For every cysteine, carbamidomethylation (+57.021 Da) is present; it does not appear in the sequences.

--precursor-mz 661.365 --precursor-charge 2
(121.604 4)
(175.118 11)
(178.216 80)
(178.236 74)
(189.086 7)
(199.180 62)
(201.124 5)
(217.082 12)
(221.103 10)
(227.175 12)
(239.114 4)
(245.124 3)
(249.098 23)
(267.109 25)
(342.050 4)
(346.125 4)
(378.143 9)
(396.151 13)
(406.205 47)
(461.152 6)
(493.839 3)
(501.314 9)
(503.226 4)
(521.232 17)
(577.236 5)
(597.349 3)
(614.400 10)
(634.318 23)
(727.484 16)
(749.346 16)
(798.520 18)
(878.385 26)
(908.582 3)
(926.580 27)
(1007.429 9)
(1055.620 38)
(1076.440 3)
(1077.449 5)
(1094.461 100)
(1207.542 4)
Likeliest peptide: EHEQALIAAIAR (confidence 99%)
Modified residues: none
Elemental formula: C57H96N18O18
Calculated mass: 1320.7150 Da
Share of listed intensity explained: 28%
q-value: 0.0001
Assigned peaks:
  175.118 y1
  239.114 a2
  249.098 b2-18
  267.109 b2
  378.143 b3-18
  396.151 b3
  501.314 y5
  577.236 b5-18
  614.400 y6
  727.484 y7
  798.520 y8
  926.580 y9
  1055.620 y10

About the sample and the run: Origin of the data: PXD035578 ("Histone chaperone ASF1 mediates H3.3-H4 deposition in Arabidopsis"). Source organism: Arabidopsis thaliana. The sample: strain: Col-0; method: IP-MS, 140 min gradient, Orbitrap. Proteins were cut into peptides with trypsin. These are HCD spectra.